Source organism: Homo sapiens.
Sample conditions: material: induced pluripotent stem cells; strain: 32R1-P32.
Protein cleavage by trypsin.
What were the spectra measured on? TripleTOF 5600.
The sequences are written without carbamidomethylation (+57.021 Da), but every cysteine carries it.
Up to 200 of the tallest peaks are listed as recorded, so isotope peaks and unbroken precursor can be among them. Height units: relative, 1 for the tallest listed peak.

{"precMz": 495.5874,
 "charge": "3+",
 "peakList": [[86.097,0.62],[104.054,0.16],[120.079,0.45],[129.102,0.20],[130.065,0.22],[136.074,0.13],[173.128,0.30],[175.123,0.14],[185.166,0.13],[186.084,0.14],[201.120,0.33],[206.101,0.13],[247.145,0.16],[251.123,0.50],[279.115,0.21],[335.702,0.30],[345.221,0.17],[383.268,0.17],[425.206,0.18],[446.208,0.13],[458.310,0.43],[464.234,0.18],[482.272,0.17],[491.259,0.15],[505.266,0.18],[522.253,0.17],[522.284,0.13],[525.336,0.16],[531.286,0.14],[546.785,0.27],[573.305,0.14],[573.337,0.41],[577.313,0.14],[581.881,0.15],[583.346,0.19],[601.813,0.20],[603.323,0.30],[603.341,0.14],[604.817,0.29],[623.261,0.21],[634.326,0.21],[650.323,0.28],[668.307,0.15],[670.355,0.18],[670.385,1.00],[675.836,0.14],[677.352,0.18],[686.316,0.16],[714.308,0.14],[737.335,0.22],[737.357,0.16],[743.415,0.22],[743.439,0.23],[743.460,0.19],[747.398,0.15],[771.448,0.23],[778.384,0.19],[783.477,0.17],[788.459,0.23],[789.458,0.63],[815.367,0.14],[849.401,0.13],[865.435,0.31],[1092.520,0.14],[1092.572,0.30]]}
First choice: GVGQADWTPDLGLR, 90%
Modified residues: none
Monoisotopic mass: 1483.7419 Da
Error: -1.1 ppm
Intensity explained: 24%
Bonds covered: 5 of 13
Protein: 182 kDa tankyrase-1-binding protein (TNKS1BP1, Q9C0C2)
Location: 1275-1288
Organism: Homo sapiens
Neutral mass: 1483.740 Da
Order not shown by the fragments: G1-W7, G12-R14
Fragment matches:
| m/z | ion |
|---|---|
| 86.097 | imm. L/I |
| 129.102 | a2 |
| 335.702 | y6(2+) |
| 345.221 | y3 |
| 458.310 | y4 |
| 573.337 | y5 |
| 670.385 | y6 |
| 714.308 | b7 |
| 771.448 | y7 |
| 815.367 | b8 |